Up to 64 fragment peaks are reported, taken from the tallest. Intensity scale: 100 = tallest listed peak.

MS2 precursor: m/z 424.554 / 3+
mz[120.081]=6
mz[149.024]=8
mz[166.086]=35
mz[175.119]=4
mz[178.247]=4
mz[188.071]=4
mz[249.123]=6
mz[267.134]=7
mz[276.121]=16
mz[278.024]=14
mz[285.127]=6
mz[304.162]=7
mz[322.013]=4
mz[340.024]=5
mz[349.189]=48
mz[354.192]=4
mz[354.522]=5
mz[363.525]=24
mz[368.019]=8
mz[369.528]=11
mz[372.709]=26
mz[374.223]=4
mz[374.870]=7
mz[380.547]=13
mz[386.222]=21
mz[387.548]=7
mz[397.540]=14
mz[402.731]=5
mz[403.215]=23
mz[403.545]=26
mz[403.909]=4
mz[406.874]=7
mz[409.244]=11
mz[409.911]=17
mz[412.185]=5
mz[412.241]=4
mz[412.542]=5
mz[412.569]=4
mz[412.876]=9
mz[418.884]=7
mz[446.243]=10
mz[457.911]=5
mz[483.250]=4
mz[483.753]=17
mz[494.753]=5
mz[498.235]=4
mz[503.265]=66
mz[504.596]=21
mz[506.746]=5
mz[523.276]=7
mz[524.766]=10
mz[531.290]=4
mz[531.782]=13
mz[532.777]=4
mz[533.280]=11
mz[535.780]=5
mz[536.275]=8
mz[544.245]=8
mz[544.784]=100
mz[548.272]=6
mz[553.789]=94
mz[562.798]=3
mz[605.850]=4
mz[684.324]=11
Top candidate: RRKTSDFNTF
Match probability: 0.90
Modified residues: none; Formula: C55H86N18O17; Monoisotopic mass: 1270.6418 Da; Intensity explained: 41%; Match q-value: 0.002; Protein match: Cysteine and histidine-rich domain-containing protein 1 (CHORDC1, Q9UHD1); Location: 196-205; Observed mass: 1270.640 Da; Order not fixed by the main ion series: R1-D6
Peaks accounted for: Imm-F at 120.081; y(1) at 166.086; y(2)-H2O at 249.123; y(2) at 267.134; b(6)^2 at 372.709; b(7)^2 at 446.243; b(8)-NH3^2 at 494.753; b(8)^2 at 503.265; b(9)-H2O^2 at 544.784; b(9)^2 at 553.789

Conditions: Organism: Homo sapiens. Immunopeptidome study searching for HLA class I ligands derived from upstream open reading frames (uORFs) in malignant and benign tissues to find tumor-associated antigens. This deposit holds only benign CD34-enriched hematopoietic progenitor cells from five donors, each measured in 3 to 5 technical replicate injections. Was there a digestion step? No, the peptides were measured without protease treatment. How were the ions fragmented? By CID.